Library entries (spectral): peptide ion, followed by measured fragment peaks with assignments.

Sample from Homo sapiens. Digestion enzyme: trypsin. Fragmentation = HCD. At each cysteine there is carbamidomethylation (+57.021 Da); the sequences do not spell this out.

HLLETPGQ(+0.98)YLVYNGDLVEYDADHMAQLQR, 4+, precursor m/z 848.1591
119.049[7.7]
136.076[94.9] <imm. Y>
175.119[7.8] <y1>
185.165[8.0]
235.144[9.4]
249.159[10.1] <int YL-CO>
251.150[22.8] <b2>
277.155[10.9] <int YL>
278.114[8.5] <int YN>
283.140[13.3]
284.123[18.4] <int PGQ(+0.98)>
346.224[6.2] <b3-H2O>
416.265[6.6] <y3>
439.224[8.0] <b8²⁺>
447.187[15.2] <int PGQ(+0.98)Y>
493.277[23.8] <b4>
511.753[10.2] <b9-H2O²⁺>
520.264[24.4]
520.759[41.0] <b9²⁺>
544.321[7.6] <y4>
576.314[39.7] <b5-H2O>
576.805[12.5]
577.304[41.8] <b10²⁺>
594.325[49.6] <b5>
615.357[12.1] <y5>
616.349[5.6]
626.341[5.5]
626.835[15.4] <b11²⁺>
738.831[10.4] <y12²⁺>
746.403[8.2] <y6>
748.396[8.6] <b7>
788.367[12.4] <y13²⁺>
788.864[14.9] <y13²⁺ iso1>
844.907[10.4] <y14²⁺>
859.432[9.0] <b8-H2O>
876.457[32.3]
877.444[91.3] <b8>
883.456[14.0] <y7>
902.423[7.1] <y15²⁺>
930.931[33.7] <y16²⁺>
931.429[42.6] <y16²⁺ iso1>
979.434[7.8] <y17-NH3²⁺>
987.952[34.3] <y17²⁺>
988.451[47.5] <y17²⁺ iso1>
998.485[5.7] <y8>
1022.494[7.4] <b9-H2O>
1039.520[28.9]
1040.507[100.0] <b9>
1060.974[18.5] <y18-NH3²⁺>
1069.488[85.1] <y18²⁺>
1110.516[8.2] <y19-NH3²⁺>
1111.003[11.5]
1119.018[36.4] <y19²⁺>
1119.518[57.0] <y19²⁺ iso1>
1152.609[12.5]
1153.590[50.2] <b10>
1175.563[6.1] <y20²⁺>
1176.058[12.6] <y20²⁺ iso1>
1185.533[7.7]
1251.673[5.7]
1252.664[21.4] <b11>
1347.615[8.3] <y11>
1476.654[8.7] <y12>
1477.651[8.8] <y12 iso1>
Conf.: strong

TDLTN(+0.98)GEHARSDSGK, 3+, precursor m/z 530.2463
101.072[2.4]
102.056[5.3] <imm. E>
110.072[11.4] <imm. H>
129.066[12.3]
129.103[25.0] <y1-H2O>
130.087[8.7] <y1-NH3>
136.076[7.5]
145.098[6.3]
147.113[15.9] <y1>
155.082[5.5]
171.077[27.3]
173.093[20.1]
187.145[5.4] <int LT-CO>
189.088[30.6] <a2>
201.088[13.2]
201.124[9.9]
204.135[7.9] <y2>
215.139[6.0] <int LT>
217.082[61.6] <b2>
262.140[2.3]
286.640[8.4]
291.167[26.0] <y3>
312.156[4.8] <b3-H2O>
330.166[10.4] <b3>
390.213[4.2]
429.216[11.5] <y8²⁺>
431.212[2.3] <b4>
466.211[5.5]
487.231[9.4]
490.891[4.4]
499.263[2.4]
513.237[10.3] <y10-H2O²⁺>
521.749[7.2]
522.249[56.6] <y10²⁺>
524.240[6.3] <precursor-H2O³⁺>
557.242[5.4]
565.909[5.9]
566.235[5.4]
570.758[9.0] <y11-H2O²⁺>
571.254[10.1] <y11-NH3²⁺>
579.762[82.7] <y11²⁺>
601.282[4.9]
609.272[2.8]
617.255[6.7]
621.280[18.5] <y12-H2O²⁺>
630.286[100.0] <y12²⁺>
635.276[7.7]
660.766[8.2]
664.293[12.7]
677.825[10.8] <y13-H2O²⁺>
686.828[45.9] <y13²⁺>
696.296[16.1]
720.363[7.3] <y7>
735.334[2.5] <y14-H2O²⁺>
735.832[5.7] <y14-NH3²⁺>
744.346[12.8] <y14²⁺>
753.329[4.8]
837.358[5.5]
857.418[7.3] <y8>
868.350[5.1]
931.420[13.2]
969.390[2.6]
970.399[2.9]
1158.510[2.4] <y11>
Conf.: very strong

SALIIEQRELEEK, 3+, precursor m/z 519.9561
102.056[16.5] <imm. E>
110.072[9.9]
120.081[30.1]
129.103[55.6] <y1-H2O>
130.087[36.3] <y1-NH3>
131.082[82.8] <a2>
136.076[23.3]
143.118[51.8]
147.113[59.6] <y1>
149.045[13.1]
157.134[9.1]
159.077[52.6] <b2>
167.056[26.0]
171.113[21.7]
173.129[30.3]
183.150[8.3]
185.165[9.1]
187.108[22.7]
197.130[8.9]
199.108[7.5]
199.181[62.0]
201.124[13.4]
213.087[7.5]
215.104[9.6]
215.139[15.5]
219.150[9.3]
227.104[8.4]
227.140[11.5]
227.176[21.7]
231.098[10.5]
239.095[9.3]
240.134[10.0]
243.134[8.0]
251.151[14.6]
258.144[28.1] <y2-H2O>
260.198[7.5]
272.161[30.0] <b3>
276.156[31.6] <y2>
281.052[8.4]
299.062[100.0]
344.977[19.1]
359.030[11.3]
387.192[7.7] <y3-H2O>
415.037[18.0]
466.247[14.8] <y7²⁺>
492.278[13.6]
510.287[8.7]
510.741[10.7]
516.748[49.5]
530.768[17.3] <y8²⁺>
574.254[7.7]
584.296[14.9]
587.310[79.1] <y9²⁺>
641.810[31.2]
643.853[61.8] <y10²⁺>
656.322[12.0]
700.396[63.1] <y11²⁺>
806.389[9.1]
807.433[7.7]
898.463[14.3]
1011.545[10.1]
1032.494[8.0]
1060.529[14.0] <y8>
1173.615[12.7] <y9>
Conf.: very strong

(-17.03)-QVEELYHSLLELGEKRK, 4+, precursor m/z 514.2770
102.055[36.9] <imm. E>
104.053[7.7]
110.071[19.5] <imm. H>
120.080[50.3]
129.102[19.7] <y1-H2O>
130.049[5.0]
131.128[5.7]
133.064[7.1]
135.122[18.6]
136.075[26.6] <imm. Y>
143.117[6.5]
147.112[5.1] <y1>
153.132[6.3]
157.133[21.4]
173.128[7.4] <int SL-CO>
183.112[100.0] <a2>
185.128[20.7]
187.143[5.6]
191.117[8.3]
197.128[4.5]
199.179[17.0] <int LL-CO>
201.122[7.4] <int SL>
211.106[22.3] <b2>
214.117[11.5]
215.138[10.2] <int EL-CO>
217.133[5.6]
218.095[4.8]
223.106[9.3]
227.174[8.4] <int LL>
241.081[13.5] <int EE-H2O>
243.133[6.8] <int EL>
246.089[7.9]
249.159[5.9]
259.091[15.5] <int EE>
301.127[10.7] <int YH>
309.188[5.5] <y5²⁺>
340.149[8.4] <b3>
345.157[14.0]
365.730[21.7] <y6²⁺>
431.306[6.8] <y3>
437.255[20.3] <y11³⁺>
457.252[13.1]
486.796[6.0] <y8²⁺>
491.610[20.2] <y12³⁺>
529.304[16.9] <y13³⁺>
561.321[5.0]
566.315[19.4]
572.317[10.1] <y14³⁺>
583.777[5.3]
586.850[18.6] <y10²⁺>
591.334[4.5]
600.831[7.5]
603.325[14.1]
609.329[27.4]
615.328[6.3] <y15³⁺>
617.369[21.0] <y5>
646.376[5.0] <y11-H2O²⁺>
655.380[23.2] <y11²⁺>
657.375[9.4]
669.378[7.1]
730.452[11.4] <y6>
736.909[7.7] <y12²⁺>
859.493[6.9] <y7>
913.498[41.5]
Conf.: very strong

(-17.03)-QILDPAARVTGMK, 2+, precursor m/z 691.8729
101.071[10.6] <imm. Q>
102.055[10.4]
104.053[13.9] <imm. M>
110.071[20.2]
120.080[39.7]
129.102[53.7] <y1-H2O>
130.086[17.6] <y1-NH3>
135.122[34.4]
136.075[31.0]
136.106[6.7]
141.102[5.3]
143.117[3.9]
147.112[28.0] <y1>
153.132[9.0]
155.081[5.6]
157.133[4.0]
159.091[8.8]
159.112[3.8]
169.096[5.9]
169.133[3.9]
173.092[4.0]
173.128[13.7]
183.112[5.6]
183.148[9.0]
185.092[3.9]
185.164[11.9]
187.107[4.0]
187.143[5.8]
197.127[10.6] <a2>
199.179[5.9]
201.122[11.6]
211.143[4.5]
213.158[5.8]
214.117[3.8]
215.138[5.9]
229.116[14.6]
240.134[4.5] <int PAA>
244.164[6.3]
278.151[4.0] <y2>
335.172[5.8] <y3>
338.206[7.3] <b3>
407.227[5.5]
414.243[3.8] <int RVTG>
453.232[4.3] <b4>
457.249[5.1] <y9-NH3²⁺>
465.760[100.0] <y9²⁺>
523.276[6.5] <y10²⁺>
618.021[4.4]
634.335[4.6]
653.371[5.4]
662.397[11.4]
756.410[5.5]
762.425[7.0] <y7>
784.412[8.3]
785.402[4.4]
802.417[7.1]
833.462[5.9] <y8>
888.490[3.8]
913.483[5.8] <y9-NH3>
926.538[4.0]
930.514[30.6] <y9>
1045.522[6.1]
1105.589[4.5] <b11>
1236.630[4.9] <b12>
Conf.: very strong